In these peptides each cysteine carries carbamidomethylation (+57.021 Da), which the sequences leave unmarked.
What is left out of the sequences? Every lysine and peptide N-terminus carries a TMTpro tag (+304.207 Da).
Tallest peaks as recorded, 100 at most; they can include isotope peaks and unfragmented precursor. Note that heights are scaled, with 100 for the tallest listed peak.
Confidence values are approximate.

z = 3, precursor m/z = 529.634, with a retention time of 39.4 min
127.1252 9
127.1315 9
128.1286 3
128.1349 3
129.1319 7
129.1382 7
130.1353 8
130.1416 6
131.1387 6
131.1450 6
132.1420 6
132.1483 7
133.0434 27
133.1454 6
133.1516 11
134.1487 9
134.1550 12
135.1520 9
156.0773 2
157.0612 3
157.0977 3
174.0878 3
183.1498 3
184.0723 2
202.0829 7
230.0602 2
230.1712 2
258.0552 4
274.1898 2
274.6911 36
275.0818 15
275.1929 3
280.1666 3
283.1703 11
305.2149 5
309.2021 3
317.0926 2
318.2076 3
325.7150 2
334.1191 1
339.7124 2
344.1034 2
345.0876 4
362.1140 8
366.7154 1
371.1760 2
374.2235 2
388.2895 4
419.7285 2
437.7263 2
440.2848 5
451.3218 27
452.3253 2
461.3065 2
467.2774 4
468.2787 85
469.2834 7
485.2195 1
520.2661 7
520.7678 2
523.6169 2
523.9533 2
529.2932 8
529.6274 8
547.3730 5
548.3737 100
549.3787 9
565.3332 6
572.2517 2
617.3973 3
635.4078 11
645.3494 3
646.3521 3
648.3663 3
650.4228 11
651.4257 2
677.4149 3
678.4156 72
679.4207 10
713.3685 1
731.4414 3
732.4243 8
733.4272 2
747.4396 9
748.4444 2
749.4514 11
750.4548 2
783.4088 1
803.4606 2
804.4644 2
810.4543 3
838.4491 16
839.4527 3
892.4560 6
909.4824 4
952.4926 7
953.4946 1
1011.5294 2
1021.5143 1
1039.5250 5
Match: YPICNSPK
Assignment confidence: near certain
Elemental formula: C59[13C]14H117N13[15N]4O19S
Calculated mass: 1585.8783 Da
Cleavages seen: 7 of 7
Residues the ladder does not order: none
Annotation: {"451.3218": "y1", "548.3737": "y2", "274.6911": "y2++", "635.4078": "y3", "318.2076": "y3++", "749.4514": "y4", "909.4824": "y5", "468.2787": "b1", "565.3332": "b2", "678.4156": "b3", "838.4491": "b4", "952.4926": "b5", "1039.5250": "b6", "617.3973": "y3-H2O", "309.2021": "y3-H2O++", "731.4414": "y4-H2O", "732.4243": "y4-NH3", "366.7154": "y4-NH3++", "892.4560": "y5-NH3", "1021.5143": "b6-H2O", "440.2848": "a1", "650.4228": "a3", "810.4543": "a4", "1011.5294": "a6", "174.0878": "NS-CO internal", "184.0723": "NS-H2O internal", "202.0829": "NS internal", "275.0818": "CN internal", "344.1034": "CNS-H2O internal", "362.1140": "CNS internal", "371.1760": "PIC internal", "485.2195": "PICN internal", "572.2517": "PICNS internal", "133.0434": "Imm-C(cam)", "305.2149": "intact tag", "127.1252": "reporter", "127.1315": "reporter", "128.1286": "reporter", "128.1349": "reporter", "129.1319": "reporter", "129.1382": "reporter", "130.1353": "reporter", "130.1416": "reporter", "131.1387": "reporter", "131.1450": "reporter", "132.1420": "reporter", "132.1483": "reporter", "133.1454": "reporter", "133.1516": "reporter", "134.1487": "reporter", "134.1550": "reporter", "135.1520": "reporter", "275.1929": "y2++ isotope", "452.3253": "y1 isotope", "469.2834": "b1 isotope", "549.3787": "y2 isotope", "651.4257": "a3 isotope", "679.4207": "b3 isotope", "733.4272": "y4-NH3 isotope", "750.4548": "y4 isotope", "839.4527": "b4 isotope", "953.4946": "b5 isotope"}

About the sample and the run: Species sampled: Mus musculus. Proteins were proteolysed with trypsin. The peptide ions were fragmented by HCD.